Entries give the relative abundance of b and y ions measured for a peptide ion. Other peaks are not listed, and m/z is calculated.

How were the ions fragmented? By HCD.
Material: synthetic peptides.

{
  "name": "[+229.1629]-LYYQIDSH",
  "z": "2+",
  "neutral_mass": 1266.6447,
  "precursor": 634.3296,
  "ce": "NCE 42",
  "mz": [156.0768, 243.1088, 343.2543, 358.1357, 506.3176, 669.3809, 797.4395, 910.5236, 1025.5505],
  "rel": [100.0, 39.0, 64.0, 9.0, 68.0, 44.0, 30.0, 5.0, 9.0],
  "ion": ["y1", "y2", "b1", "y3", "b2", "b3", "b4", "b5", "b6"]
}

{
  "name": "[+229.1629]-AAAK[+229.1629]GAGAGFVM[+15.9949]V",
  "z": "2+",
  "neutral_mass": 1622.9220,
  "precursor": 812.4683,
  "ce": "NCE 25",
  "mz": [265.1216, 301.2073, 364.1901, 372.2444, 443.2816, 464.8026, 493.3134, 528.8319, 557.3427, 568.2800, 630.8769, 680.4111, 696.3385, 753.9288, 800.5394, 824.3971, 857.5609, 928.5980, 1056.6566, 1113.6781, 1181.6550, 1260.7465, 1359.8149],
  "rel": [17.0, 5.0, 9.0, 3.0, 4.0, 3.0, 3.0, 7.0, 5.0, 2.0, 36.0, 100.0, 4.0, 71.0, 7.0, 3.0, 2.0, 7.0, 5.0, 2.0, 2.0, 7.0, 8.0],
  "ion": ["y2", "b1", "y3", "b2", "b3", "b6^2", "b7^2", "b8^2", "b9^2", "y5", "b10^2", "b11^2", "y7", "b12^2", "b4", "y9", "b5", "b6", "b8", "b9", "y10", "b10", "b11"]
}

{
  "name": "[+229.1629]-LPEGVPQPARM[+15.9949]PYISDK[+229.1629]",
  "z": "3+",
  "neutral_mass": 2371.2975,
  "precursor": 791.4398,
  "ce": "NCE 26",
  "mz": [343.2543, 376.2757, 725.4395, 824.4399, 951.5349, 999.0219, 1015.5325],
  "rel": [100.0, 36.4, 18.2, 18.2, 9.1, 18.2, 54.5],
  "ion": ["b1", "y1", "b5", "y12^2", "y6", "b16^2", "y16^2"]
}

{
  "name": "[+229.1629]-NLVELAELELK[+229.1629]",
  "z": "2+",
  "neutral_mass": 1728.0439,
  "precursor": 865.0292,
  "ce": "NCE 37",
  "mz": [344.2131, 376.2757, 457.2972, 489.3598, 556.3656, 618.4024, 685.4082, 731.4865, 798.4922, 860.5291, 869.5294, 931.5662, 998.5720, 1044.6503, 1111.6560, 1173.6929, 1240.6986, 1272.7612, 1353.7827, 1385.8453],
  "rel": [82.0, 80.0, 85.0, 63.0, 70.0, 35.0, 100.0, 35.0, 50.0, 28.0, 40.0, 48.0, 56.0, 31.0, 24.0, 42.0, 35.0, 24.0, 10.0, 10.0],
  "ion": ["b1", "y1", "b2", "y2", "b3", "y3", "b4", "y4", "b5", "y5", "b6", "y6", "b7", "y7", "b8", "y8", "b9", "y9", "b10", "y10"]
}

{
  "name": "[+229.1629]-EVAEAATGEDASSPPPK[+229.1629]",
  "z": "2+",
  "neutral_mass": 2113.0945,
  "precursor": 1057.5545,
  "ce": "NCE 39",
  "mz": [359.2128, 376.2757, 458.2812, 473.3285, 529.3184, 570.3813, 658.3609, 667.4340, 729.3980, 754.4661, 800.4351, 841.4981, 901.4828, 912.5352, 958.5043, 1027.5621, 1087.5469, 1202.5739, 1213.6262, 1273.6110, 1314.6738, 1360.6429, 1385.7109, 1447.6750],
  "rel": [38.0, 29.0, 31.0, 37.0, 25.0, 63.0, 48.0, 100.0, 40.0, 9.0, 32.0, 4.0, 13.0, 6.0, 4.0, 2.0, 6.0, 15.0, 3.0, 6.0, 3.0, 5.0, 2.0, 4.0],
  "ion": ["b1", "y1", "b2", "y2", "b3", "y3", "b4", "y4", "b5", "y5", "b6", "y6", "b7", "y7", "b8", "y8", "b9", "b10", "y10", "b11", "y11", "b12", "y12", "b13"]
}

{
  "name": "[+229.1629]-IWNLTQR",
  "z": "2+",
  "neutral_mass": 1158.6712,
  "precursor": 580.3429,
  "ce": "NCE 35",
  "mz": [175.1190, 303.1775, 343.2543, 404.2252, 517.3093, 529.3336, 631.3522, 643.3765, 756.4606, 817.4315, 857.5082],
  "rel": [83.0, 11.0, 69.0, 11.0, 10.0, 28.0, 22.0, 98.0, 53.0, 100.0, 35.0],
  "ion": ["y1", "y2", "b1", "y3", "y4", "b2", "y5", "b3", "b4", "y6", "b5"]
}

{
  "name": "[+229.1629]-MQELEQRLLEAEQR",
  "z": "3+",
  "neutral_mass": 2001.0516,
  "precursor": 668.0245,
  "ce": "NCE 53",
  "mz": [175.1190, 303.1775, 361.2107, 432.2201, 489.2693, 503.2572, 572.8027, 618.3119, 629.3448, 632.2998, 731.3959, 745.3839, 858.4680, 860.4385, 988.4971],
  "rel": [100.0, 39.0, 57.0, 5.0, 58.0, 22.0, 7.0, 68.0, 2.0, 7.0, 14.0, 9.0, 5.0, 9.0, 2.0],
  "ion": ["y1", "y2", "b1", "y3", "b2", "y4", "b7^2", "b3", "b8^2", "y5", "b4", "y6", "y7", "b5", "b6"]
}

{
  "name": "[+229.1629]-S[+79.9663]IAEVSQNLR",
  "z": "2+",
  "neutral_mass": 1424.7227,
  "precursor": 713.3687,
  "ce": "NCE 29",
  "mz": [175.1190, 288.2030, 397.1686, 402.2459, 510.2526, 530.3045, 581.2897, 617.3365, 710.3323, 716.4050, 809.4008, 845.4476, 916.4847, 1029.5687, 1138.5343, 1251.6184],
  "rel": [100.0, 22.0, 95.0, 13.0, 12.0, 15.0, 30.0, 48.0, 41.0, 73.0, 32.0, 46.0, 81.0, 76.0, 13.0, 14.0],
  "ion": ["y1", "y2", "b1", "y3", "b2", "y4", "b3", "y5", "b4", "y6", "b5", "y7", "y8", "y9", "b8", "b9"]
}

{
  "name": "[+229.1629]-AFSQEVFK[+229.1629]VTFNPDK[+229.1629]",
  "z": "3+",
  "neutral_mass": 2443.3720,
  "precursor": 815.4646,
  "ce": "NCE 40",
  "mz": [301.2073, 376.2757, 448.2757, 491.3027, 535.3077, 588.3555, 663.3663, 698.4055, 702.3984, 703.9240, 747.9397, 777.4583, 792.4089, 798.4635, 826.9924, 849.4668, 871.9977, 891.4774, 929.0192, 950.5145, 977.5456, 999.0590, 1035.0591, 1038.5458, 1049.5829, 1072.5933, 1395.8037, 1406.8408, 1494.8721, 1553.9092, 1595.9198],
  "rel": [41.0, 100.0, 21.0, 7.0, 15.0, 68.0, 18.0, 40.0, 22.0, 4.0, 15.0, 7.0, 51.0, 14.0, 3.0, 15.0, 4.0, 34.0, 16.0, 25.0, 2.0, 3.0, 6.0, 20.0, 14.0, 3.0, 6.0, 3.0, 2.0, 2.0, 2.0],
  "ion": ["b1", "y1", "b2", "y2", "b3", "y3", "b4", "b8^2", "y4", "y8^2", "b9^2", "y9^2", "b5", "b10^2", "y10^2", "y5", "b11^2", "b6", "b12^2", "y6", "b13^2", "y13^2", "b14^2", "b7", "y7", "y14^2", "b8", "y8", "b9", "y9", "b10"]
}

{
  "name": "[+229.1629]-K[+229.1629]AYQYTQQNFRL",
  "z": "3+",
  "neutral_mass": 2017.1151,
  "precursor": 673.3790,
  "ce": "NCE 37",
  "mz": [132.1019, 288.2030, 294.2177, 329.7362, 411.2679, 435.2714, 475.2972, 549.3143, 556.8289, 587.4281, 607.3527, 658.4652, 671.3820, 677.3729, 735.4113, 792.4327, 805.4315, 821.5286, 865.9670, 906.4792, 949.5871, 1069.5425, 1197.6011, 1360.6644, 1431.7015],
  "rel": [8.0, 6.0, 36.0, 43.0, 61.0, 8.0, 100.0, 11.0, 47.0, 18.0, 41.0, 11.0, 31.0, 17.0, 19.0, 16.0, 22.0, 9.0, 15.0, 27.0, 10.0, 20.0, 12.0, 5.0, 8.0],
  "ion": ["y1", "y2", "b1^2", "b2^2", "b3^2", "y3", "b4^2", "y4", "b5^2", "b1", "b6^2", "b2", "b7^2", "y5", "b8^2", "b9^2", "y6", "b3", "b10^2", "y7", "b4", "y8", "y9", "y10", "y11"]
}

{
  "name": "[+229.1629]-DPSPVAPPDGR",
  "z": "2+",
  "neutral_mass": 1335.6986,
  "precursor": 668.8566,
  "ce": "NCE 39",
  "mz": [175.1190, 232.1404, 345.1971, 347.1674, 442.2499, 444.2201, 529.2819, 541.2729, 612.3100, 711.3784, 725.4031, 796.4402, 808.4312, 895.4632, 992.5160, 1105.5728],
  "rel": [9.0, 100.0, 88.0, 2.0, 3.0, 2.0, 15.0, 16.0, 7.0, 1.0, 17.0, 21.0, 9.0, 2.0, 44.0, 5.0],
  "ion": ["y1", "y2", "b1", "y3", "b2", "y4", "b3", "y5", "y6", "y7", "b5", "b6", "y8", "y9", "y10", "b9"]
}

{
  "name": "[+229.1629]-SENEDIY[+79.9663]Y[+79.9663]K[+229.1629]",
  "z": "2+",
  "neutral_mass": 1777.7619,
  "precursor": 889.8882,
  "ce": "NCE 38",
  "mz": [317.2022, 376.2757, 446.2448, 560.2878, 619.3054, 689.3303, 804.3573, 862.3351, 917.4413, 975.4191, 1090.4460, 1160.4711, 1333.5316, 1403.5007],
  "rel": [44.0, 55.0, 50.0, 31.0, 24.0, 30.0, 100.0, 16.0, 23.0, 23.0, 8.0, 8.0, 3.0, 4.0],
  "ion": ["b1", "y1", "b2", "b3", "y2", "b4", "b5", "y3", "b6", "y4", "y5", "b7", "y7", "b8"]
}

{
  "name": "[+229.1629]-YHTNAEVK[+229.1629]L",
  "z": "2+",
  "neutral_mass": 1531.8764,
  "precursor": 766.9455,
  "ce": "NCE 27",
  "mz": [393.2336, 489.3598, 502.3029, 530.2924, 570.8323, 588.4282, 631.3401, 701.3982, 717.4708, 788.5079, 816.4202, 902.5508, 945.4628, 1003.5985, 1044.5311, 1140.6575],
  "rel": [66.0, 26.0, 7.0, 44.0, 29.0, 27.0, 23.0, 100.0, 16.0, 23.0, 13.0, 33.0, 30.0, 44.0, 18.0, 43.0],
  "ion": ["b1", "y2", "y7^2", "b2", "y8^2", "y3", "b3", "b8^2", "y4", "y5", "b5", "y6", "b6", "y7", "b7", "y8"]
}

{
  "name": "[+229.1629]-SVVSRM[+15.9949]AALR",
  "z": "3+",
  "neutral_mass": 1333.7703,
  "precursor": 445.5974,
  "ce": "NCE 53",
  "mz": [175.1190, 288.2030, 317.2022, 359.2401, 379.7397, 416.2707, 430.2773, 515.3391, 602.3711],
  "rel": [100.0, 10.0, 88.0, 13.0, 14.0, 76.0, 24.0, 29.0, 15.0],
  "ion": ["y1", "y2", "b1", "y3", "b5^2", "b2", "y4", "b3", "b4"]
}